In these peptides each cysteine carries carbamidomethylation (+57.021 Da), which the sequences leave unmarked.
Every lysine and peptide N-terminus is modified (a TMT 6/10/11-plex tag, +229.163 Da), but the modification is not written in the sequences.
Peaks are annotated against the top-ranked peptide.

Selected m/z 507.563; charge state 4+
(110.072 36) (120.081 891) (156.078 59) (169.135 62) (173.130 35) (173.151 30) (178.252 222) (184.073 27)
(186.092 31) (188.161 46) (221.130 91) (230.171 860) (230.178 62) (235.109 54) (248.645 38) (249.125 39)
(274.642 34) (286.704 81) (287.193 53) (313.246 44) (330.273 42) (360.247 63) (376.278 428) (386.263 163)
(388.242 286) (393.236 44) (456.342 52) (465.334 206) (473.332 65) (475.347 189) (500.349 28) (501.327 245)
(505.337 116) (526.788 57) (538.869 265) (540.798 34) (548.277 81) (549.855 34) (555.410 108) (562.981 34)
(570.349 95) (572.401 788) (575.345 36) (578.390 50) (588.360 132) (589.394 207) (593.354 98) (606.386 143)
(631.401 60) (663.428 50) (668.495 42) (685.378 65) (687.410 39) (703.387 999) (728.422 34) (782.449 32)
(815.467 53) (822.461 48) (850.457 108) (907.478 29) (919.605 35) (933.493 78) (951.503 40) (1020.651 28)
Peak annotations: {"y1": 376.28, "y2": 475.35, "y3": 572.40, "y3^2+": 286.70, "y4^2+": 465.33, "y5^2+": 538.87, "y6^2+": 589.39, "b1": 287.19, "b2": 388.24, "b3": 501.33, "b4": 588.36, "b5": 703.39, "b6": 850.46, "b7": 951.50, "b9^2+": 728.42, "b4-18": 570.35, "b5-18": 685.38, "b7-18": 933.49, "a2": 360.25, "a3": 473.33, "a6": 822.46, "internal FT-28": 221.13, "internal FT": 249.13, "internal FK": 505.34, "internal TFK": 606.39, "imm F": 120.08, "intact tag": 230.17}
Peptide call: GTLSDFTFKPVK [99%]
PTMs: only the fixed ones; Formula: C87[13C]12H158N17[15N]3O24; Bond coverage: 11 of 11; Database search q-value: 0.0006; Protein's organism: Desulfitobacterium hafniense; Neutral mass: 2026.223 Da; Residues whose order the peaks leave open: none

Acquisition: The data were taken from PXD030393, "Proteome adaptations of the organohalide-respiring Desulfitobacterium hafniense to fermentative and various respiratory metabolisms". Sample from Desulfitobacterium hafniense DCB-2. Sample conditions: strain: DCB-2; material: cells; extract: OFF-Gel peptide fraction; fraction: 11. The proteins underwent trypsin digestion. Run on Orbitrap Fusion Lumos, fragmented with HCD.